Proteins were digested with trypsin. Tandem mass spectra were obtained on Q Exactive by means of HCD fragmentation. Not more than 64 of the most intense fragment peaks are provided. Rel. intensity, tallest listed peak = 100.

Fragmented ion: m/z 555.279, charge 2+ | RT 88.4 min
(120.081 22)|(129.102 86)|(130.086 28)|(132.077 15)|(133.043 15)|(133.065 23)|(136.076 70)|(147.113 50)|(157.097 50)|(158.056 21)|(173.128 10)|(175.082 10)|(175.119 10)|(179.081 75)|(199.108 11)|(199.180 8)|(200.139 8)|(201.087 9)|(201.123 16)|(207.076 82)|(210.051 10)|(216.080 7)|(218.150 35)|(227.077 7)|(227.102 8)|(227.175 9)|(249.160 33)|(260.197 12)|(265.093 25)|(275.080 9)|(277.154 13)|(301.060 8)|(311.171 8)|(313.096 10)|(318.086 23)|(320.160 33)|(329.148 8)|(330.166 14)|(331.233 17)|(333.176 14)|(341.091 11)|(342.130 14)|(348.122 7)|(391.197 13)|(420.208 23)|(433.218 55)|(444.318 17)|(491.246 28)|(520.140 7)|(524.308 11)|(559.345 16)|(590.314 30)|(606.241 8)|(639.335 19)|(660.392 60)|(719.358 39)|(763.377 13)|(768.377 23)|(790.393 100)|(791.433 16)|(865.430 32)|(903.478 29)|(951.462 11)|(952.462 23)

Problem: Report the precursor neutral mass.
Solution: The value is 1108.543 Da, the product of (m/z − 1.00728) and 2.

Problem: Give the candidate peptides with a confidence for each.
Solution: [+43.0058]-YLAEVASGEK
Conf.: fairly confident, 90%

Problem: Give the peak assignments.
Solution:
| m/z | ion |
|---|---|
| 129.102 | y1-H2O |
| 130.086 | y1-NH3 |
| 136.076 | immonium Y |
| 147.113 | y1 |
| 179.081 | a1 |
| 201.087 | internal-AE |
| 207.076 | b1 |
| 320.160 | b2 |
| 333.176 | y3 |
| 391.197 | b3 |
| 420.208 | y4 |
| 491.246 | y5 |
| 590.314 | y6 |
| 719.358 | y7 |
| 790.393 | y8 |
| 903.478 | y9 |